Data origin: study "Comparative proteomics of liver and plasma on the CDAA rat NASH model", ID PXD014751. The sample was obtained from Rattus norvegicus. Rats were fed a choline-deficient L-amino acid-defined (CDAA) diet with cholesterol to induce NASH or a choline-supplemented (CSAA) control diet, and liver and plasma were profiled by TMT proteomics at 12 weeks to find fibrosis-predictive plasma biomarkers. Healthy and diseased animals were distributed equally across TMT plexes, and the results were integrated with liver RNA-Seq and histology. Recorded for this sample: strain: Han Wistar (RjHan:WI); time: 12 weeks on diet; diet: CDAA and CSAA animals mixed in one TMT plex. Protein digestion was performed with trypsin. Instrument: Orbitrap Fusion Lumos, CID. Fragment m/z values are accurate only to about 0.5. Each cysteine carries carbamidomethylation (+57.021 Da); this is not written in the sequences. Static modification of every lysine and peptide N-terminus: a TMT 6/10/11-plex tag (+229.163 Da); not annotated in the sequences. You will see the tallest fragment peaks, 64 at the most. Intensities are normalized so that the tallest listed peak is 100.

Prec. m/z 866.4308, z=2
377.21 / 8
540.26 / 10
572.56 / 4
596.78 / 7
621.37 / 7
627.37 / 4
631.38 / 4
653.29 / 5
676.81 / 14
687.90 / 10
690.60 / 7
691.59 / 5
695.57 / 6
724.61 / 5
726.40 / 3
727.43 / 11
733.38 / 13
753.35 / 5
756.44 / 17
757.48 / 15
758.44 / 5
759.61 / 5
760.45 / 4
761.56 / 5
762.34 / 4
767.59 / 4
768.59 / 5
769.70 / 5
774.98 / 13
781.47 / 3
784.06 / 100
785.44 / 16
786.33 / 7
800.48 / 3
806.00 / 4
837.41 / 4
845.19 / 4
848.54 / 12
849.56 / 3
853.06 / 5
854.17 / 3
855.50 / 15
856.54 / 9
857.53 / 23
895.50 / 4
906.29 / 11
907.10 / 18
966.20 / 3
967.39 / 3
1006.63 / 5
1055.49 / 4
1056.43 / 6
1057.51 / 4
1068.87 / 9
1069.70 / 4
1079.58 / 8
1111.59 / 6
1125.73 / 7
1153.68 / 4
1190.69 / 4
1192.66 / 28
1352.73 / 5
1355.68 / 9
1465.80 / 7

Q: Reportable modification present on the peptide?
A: No, nothing to report.

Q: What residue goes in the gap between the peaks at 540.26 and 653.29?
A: That is a gap of 113.03, so it matches leucine or isoleucine (L/I) (residue mass 113.08).

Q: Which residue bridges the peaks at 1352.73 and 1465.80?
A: The step is 113.07; leucine or isoleucine (L/I) has residue mass 113.08 and matches it.

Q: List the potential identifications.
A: FPFSENQICLTF
Estimated confidence: 99%

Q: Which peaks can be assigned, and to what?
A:
  540.26 y4
  653.29 y5
  781.47 y6
  895.50 y7
  1111.59 y9
  1355.68 y11
  377.21 b1
  621.37 b3
  837.41 b5
  1079.58 b7
  1192.66 b8
  1352.73 b9
  1465.80 b10
  857.53 p-H2O^2